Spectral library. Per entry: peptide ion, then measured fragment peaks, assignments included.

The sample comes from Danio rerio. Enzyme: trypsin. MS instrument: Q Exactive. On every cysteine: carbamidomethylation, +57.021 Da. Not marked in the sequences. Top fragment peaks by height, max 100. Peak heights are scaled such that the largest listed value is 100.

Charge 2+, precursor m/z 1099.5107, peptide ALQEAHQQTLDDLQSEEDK
1725.79 [12]
1724.79 [10]
1686.75 [18] [y14 isotope]
1685.75 [14] [y14]
1597.74 [100]
1596.74 [60]
1592.77 [11]
1591.79 [13] [b14]
1548.72 [10] [y13]
1539.69 [19]
1531.69 [21] [y13-17]
1463.73 [17] [b13]
1420.63 [13] [y12]
1403.62 [20] [y12-17]
1356.64 [11]
1350.63 [22] [b12]
1348.65 [9]
1343.66 [9]
1327.62 [14]
1307.62 [10]
1305.63 [46]
1295.63 [29]
1292.59 [20] [y11]
1279.62 [13]
1231.65 [35]
1227.58 [37]
1191.54 [8] [y10]
1170.54 [30]
1107.47 [8]
1091.00 [19] [p-17(2+)]
1090.50 [10] [p-18(2+)]
1082.51 [7]
1079.51 [8]
1078.46 [11] [y9]
1074.52 [9]
1035.49 [15]
1023.53 [7]
1019.50 [17]
1007.49 [17] [b9]
998.95 [8] [y17-17(2+)]
990.47 [8] [b9-17]
963.43 [17] [y8]
960.46 [10]
906.45 [20] [b8]
901.45 [8]
891.48 [9]
848.40 [24] [y7]
843.39 [22] [y14(2+)]
836.41 [10]
834.89 [9]
807.40 [8]
798.88 [26]
790.35 [9]
778.38 [33] [b7]
735.31 [9] [y6]
723.35 [6] [b13-18(2+)]
718.29 [8] [y6-17]
676.32 [10]
675.82 [8] [b12(2+)]
667.35 [10]
662.29 [16]
653.84 [7]
651.34 [11]
650.33 [25] [b6]
622.33 [13] [a6]
607.25 [46] [y5]
602.26 [9]
601.26 [8]
583.25 [19]
567.30 [9]
556.23 [7]
520.22 [15] [y4]
513.27 [9] [b5]
502.22 [10] [y4-18]
474.23 [44]
445.19 [7] [TLDD internal]
442.23 [15] [b4]
404.68 [6]
394.18 [8]
391.18 [10] [y3]
373.17 [11] [y3-18]
370.17 [11]
344.15 [8]
313.19 [9] [b3]
312.05 [6]
308.09 [48]
266.12 [7]
262.14 [22] [y2]
258.11 [12]
234.14 [7]
217.80 [18]
217.08 [9]
175.12 [18]
157.13 [8] [a2]
ID confidence: 99%

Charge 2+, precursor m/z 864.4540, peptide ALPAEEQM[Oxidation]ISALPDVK
1544.77 [4]
1479.77 [4] [y14-64]
1446.72 [5] [y13]
1382.73 [4]
1375.67 [8] [y12]
1311.68 [7] [y12-64]
1298.61 [4]
1271.64 [4]
1246.63 [12] [y11]
1183.63 [4]
1182.65 [5]
1118.58 [5]
1117.60 [5] [y10]
1100.57 [5] [y10-17]
1086.51 [15] [b10]
1068.50 [4] [b10-18]
1053.59 [7] [y10-64]
1036.57 [5]
1022.50 [5]
1005.50 [6]
999.49 [5] [b9]
989.54 [10] [y9]
973.43 [13]
955.42 [7]
948.48 [6]
925.53 [8] [y9-64]
902.39 [5]
846.48 [23]
845.49 [12]
842.50 [18] [y8]
828.45 [5]
815.35 [10]
797.36 [4]
789.38 [4]
772.39 [35] [y14(2+)]
763.88 [5] [y14-17(2+)]
758.89 [4]
758.40 [8]
755.50 [4]
740.39 [12] [y14-64(2+)]
729.41 [31] [y7]
702.27 [8] [PAEEQM[Oxidation] internal]
642.39 [9] [y6]
638.28 [5]
603.35 [4]
586.32 [8]
576.30 [11]
571.35 [14] [y5]
558.29 [7]
555.24 [14] [PAEEQ internal]
490.26 [5]
489.27 [6]
473.23 [7]
463.22 [5]
458.26 [95] [y4]
444.21 [4]
440.25 [5] [y4-18]
427.18 [20] [PAEE internal]
411.22 [5] [LPAE internal]
376.19 [5]
375.23 [100]
369.18 [4]
361.21 [6] [y3]
358.21 [9]
325.19 [4]
316.15 [9]
312.15 [11] [PDV internal]
298.14 [29] [PAE internal]
288.20 [8]
282.18 [6] [b3]
271.18 [6]
270.14 [6]
261.16 [24]
246.18 [52] [y2]
241.08 [5]
233.17 [14]
229.12 [6]
228.17 [6] [y2-18]
227.10 [5]
215.14 [7]
213.09 [16]
213.03 [17]
201.12 [14]
201.09 [4]
197.13 [4]
187.11 [5]
185.13 [6] [b2]
175.12 [48]
173.13 [9]
169.13 [4]
169.10 [26]
159.11 [5]
158.09 [6]
157.13 [17] [a2]
147.11 [19] [y1]
141.10 [18]
136.08 [6]
130.09 [9] [y1-17]
129.10 [25] [y1-18]
120.08 [14]
ID confidence: 90%

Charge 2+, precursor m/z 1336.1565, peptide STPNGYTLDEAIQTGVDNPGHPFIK
2053.05 [20]
1940.99 [27]
1869.95 [42]
1837.90 [39] [y17]
1793.86 [15]
1790.89 [55]
1723.85 [21]
1722.88 [16] [y16]
1706.89 [68]
1594.87 [19]
1593.83 [31] [y15]
1559.84 [68]
1523.78 [19]
1522.80 [41] [y14]
1410.70 [26]
1409.73 [49] [y13]
1403.73 [51]
1392.69 [41] [y13-17]
1327.64 [24] [p-17(2+)]
1318.62 [23]
1317.69 [14]
1298.68 [22]
1281.66 [42] [y12]
1268.65 [13]
1242.61 [38] [y23(2+) isotope]
1242.12 [22] [y23(2+)]
1233.58 [28] [y23-17(2+)]
1220.60 [28]
1202.56 [18]
1187.63 [12]
1184.57 [14] [y22-18(2+)]
1180.62 [50] [y11]
1161.53 [16]
1149.53 [17]
1132.52 [14]
1083.50 [12]
1060.44 [11] [b10-18]
1060.16 [15]
1051.55 [21]
1024.52 [17] [y9]
999.57 [18]
991.46 [14]
974.51 [13]
909.49 [61] [y8]
829.48 [27]
798.37 [12]
796.45 [19]
795.45 [76] [y7]
783.33 [24]
778.37 [12]
761.35 [30]
734.31 [20]
728.43 [89]
712.30 [18]
605.65 [10]
602.26 [12] [b6-18]
584.25 [11]
571.25 [21]
524.24 [10]
515.22 [15]
508.22 [12]
504.32 [100] [y4]
500.22 [24]
472.22 [10]
432.19 [14] [PNGY internal]
404.20 [13]
387.13 [48]
355.16 [16]
324.19 [10]
308.09 [24]
286.15 [12]
269.12 [16] [PNG internal]
245.13 [14]
227.10 [23]
219.36 [10]
212.10 [23]
ID confidence: 99%

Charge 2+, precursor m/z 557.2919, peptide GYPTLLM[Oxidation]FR
902.53 [6]
900.51 [4]
893.50 [9] [y7]
829.49 [25] [y7-64]
806.43 [6]
796.44 [31] [y6]
789.45 [8]
785.42 [3]
780.42 [3]
778.42 [2] [y6-18]
771.46 [2]
742.42 [4]
732.44 [24] [y6-64]
695.39 [28] [y5]
688.40 [3]
687.40 [2]
676.38 [2]
660.33 [2]
631.39 [19] [y5-64]
601.29 [2]
582.31 [20] [y4]
518.31 [12] [y4-64]
472.32 [3]
469.22 [8] [y3]
447.25 [24] [y7(2+)]
415.25 [7] [y7-64(2+)]
405.22 [3] [y3-64]
353.18 [2]
322.19 [3] [y2]
317.22 [3]
312.19 [5] [PTL internal]
298.18 [2]
294.18 [7] [PTL-18 internal]
294.15 [3]
288.20 [5]
267.12 [3]
261.13 [2] [YP internal]
260.20 [4]
251.15 [3]
243.13 [2]
242.15 [5]
234.15 [2]
233.16 [4]
229.12 [3]
228.14 [3]
227.18 [7] [LL internal]
227.10 [5]
226.12 [3]
225.12 [3]
221.09 [5] [b2]
215.14 [10] [TL internal]
214.16 [2]
213.16 [9]
211.14 [3]
207.11 [6]
202.11 [5]
202.08 [2]
201.12 [11]
201.09 [3]
199.18 [10] [LL-28 internal]
199.11 [23] [PT internal]
197.13 [8] [TL-18 internal]
193.10 [50] [a2]
187.14 [11] [TL-28 internal]
187.11 [3]
187.07 [2]
185.16 [12]
185.13 [2]
183.15 [5]
182.08 [2]
181.10 [12] [PT-18 internal]
175.12 [16] [y1]
173.13 [7]
171.11 [20] [PT-28 internal]
169.13 [3]
169.10 [2]
159.09 [2]
159.08 [2]
157.13 [2]
155.08 [7]
147.11 [15]
143.12 [4]
136.08 [44] [imm(Y)]
131.12 [5]
130.09 [10]
129.10 [17]
129.07 [2]
127.09 [2]
120.08 [34] [imm(F)]
116.07 [3]
115.09 [3]
110.07 [9]
102.09 [4]
102.06 [12]
101.07 [9]
88.04 [3]
87.06 [3]
86.10 [100] [imm(L/I)]
84.08 [11]
84.04 [15]
ID confidence: 99%